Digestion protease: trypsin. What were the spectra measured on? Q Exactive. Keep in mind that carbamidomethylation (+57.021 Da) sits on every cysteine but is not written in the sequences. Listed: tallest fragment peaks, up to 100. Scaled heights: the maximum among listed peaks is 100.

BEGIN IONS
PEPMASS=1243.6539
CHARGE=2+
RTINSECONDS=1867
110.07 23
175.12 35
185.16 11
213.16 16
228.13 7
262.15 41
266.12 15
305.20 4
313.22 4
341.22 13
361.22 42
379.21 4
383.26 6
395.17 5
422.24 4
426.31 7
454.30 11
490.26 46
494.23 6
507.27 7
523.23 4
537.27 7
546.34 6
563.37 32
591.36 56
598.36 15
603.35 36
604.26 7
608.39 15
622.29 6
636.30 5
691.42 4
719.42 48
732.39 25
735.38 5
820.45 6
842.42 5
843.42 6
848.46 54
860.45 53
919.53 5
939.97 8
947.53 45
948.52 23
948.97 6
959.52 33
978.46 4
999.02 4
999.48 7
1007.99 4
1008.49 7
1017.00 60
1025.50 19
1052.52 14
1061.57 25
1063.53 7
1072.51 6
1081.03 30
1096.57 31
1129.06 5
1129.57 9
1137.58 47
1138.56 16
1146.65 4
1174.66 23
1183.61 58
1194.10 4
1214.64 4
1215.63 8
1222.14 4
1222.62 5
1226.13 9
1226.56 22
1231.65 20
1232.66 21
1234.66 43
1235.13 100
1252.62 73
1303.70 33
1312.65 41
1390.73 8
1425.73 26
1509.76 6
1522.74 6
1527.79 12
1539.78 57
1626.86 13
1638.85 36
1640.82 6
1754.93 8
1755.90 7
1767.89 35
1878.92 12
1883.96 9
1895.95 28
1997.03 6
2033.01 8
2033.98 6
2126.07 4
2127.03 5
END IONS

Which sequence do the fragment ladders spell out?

The precursor sits at m/z 1243.6539 with charge 2+, so the neutral mass is 2485.293 Da.

From the C-terminus, the y series, with water plus one proton (19.018) as its origin:
y1 175.12: +156.10 = R
y2 262.15: +87.03 = S
y3 361.22: +99.07 = V
y4 490.26: +129.04 = E
y5 603.35: +113.09 = L/I
y6 732.39: +129.04 = E
y7 860.45: +128.06 = Q
y8 959.52: +99.07 = V
y9 1096.57: +137.05 = H
y10 1183.61: +87.04 = S
y11 1312.65: +129.04 = E
y12 1425.73: +113.08 = L/I
y13 1539.78: +114.05 = N
y14 1638.85: +99.07 = V
y15 1767.89: +129.04 = E
y16 1895.95: +128.06 = Q
y17 2033.01: +137.06 = H
The whole peptide (MH+) lies 453.29 above the last y ion, matching a gap (residues unknown)

b series, read from the N-terminus, starting from a proton (1.007):
b2 213.16: +212.15 = a gap that fits L/I + V (order open)
b4 383.26: +170.10 = a gap that fits A + V, or G + L/I (order open)
b5 454.30: +71.04 = A
b6 591.36: +137.06 = H
b7 719.42: +128.06 = Q
b8 848.46: +129.04 = E
b9 947.53: +99.07 = V
b10 1061.57: +114.04 = N
b11 1174.66: +113.09 = L/I
b12 1303.70: +129.04 = E
b13 1390.73: +87.03 = S
b14 1527.79: +137.06 = H
b15 1626.86: +99.07 = V
b16 1754.93: +128.07 = Q
b17 1883.96: +129.03 = E
b18 1997.03: +113.07 = L/I
b19 2126.07: +129.04 = E
Remainder from the last b ion to MH+ minus water: 342.22 = a gap (residues unknown)

The steps fix [212.15 Da][170.10 Da]AHQEVNLESHVQELEVSR, where a mass stands for residues that they leave open. Leu and Ile weigh the same, so both are written L.

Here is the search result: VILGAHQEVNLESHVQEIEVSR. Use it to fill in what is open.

- VI: calculated 212.152, observed 212.15
- LG: calculated 170.106, observed 170.10
Calculated mass 2485.293 Da; observed 2485.293 Da.

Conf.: 99%
Fragment matches:
- 110.07: immonium H
- 175.12: y1
- 185.16: a2
- 213.16: b2
- 228.13: internal-NL
- 262.15: y2
- 266.12: internal-HQ
- 361.22: y3
- 379.21: internal-LGAH
- 383.26: b4
- 395.17: internal-HQE
- 426.31: a5
- 454.30: b5
- 490.26: y4
- 494.23: internal-HQEV
- 563.37: a6
- 591.36: b6
- 603.35: y5
- 691.42: a7
- 719.42: b7
- 732.39: y6
- 843.42: y7-NH3
- 848.46: b8
- 860.45: y7
- 919.53: a9
- 939.97: y16-NH3²⁺
- 947.53: b9
- 959.52: y8
- 999.02: b18²⁺
- 1008.49: y17-NH3²⁺
- 1017.00: y17²⁺
- 1052.52: y18²⁺
- 1061.57: b10
- 1072.51: y19-NH3²⁺
- 1081.03: y19²⁺
- 1096.57: y9
- 1129.06: y20-NH3²⁺
- 1129.57: y20-NH3²⁺ 13C
- 1137.58: y20²⁺
- 1174.66: b11
- 1183.61: y10
- 1234.66: prec-H2O²⁺
- 1235.13: prec-NH3²⁺
- 1303.70: b12
- 1312.65: y11
- 1390.73: b13
- 1425.73: y12
- 1522.74: y13-NH3
- 1527.79: b14
- 1539.78: y13
- 1626.86: b15
- 1638.85: y14
- 1754.93: b16
- 1767.89: y15
- 1878.92: y16-NH3
- 1883.96: b17
- 1895.95: y16
- 1997.03: b18
- 2033.01: y17
- 2126.07: b19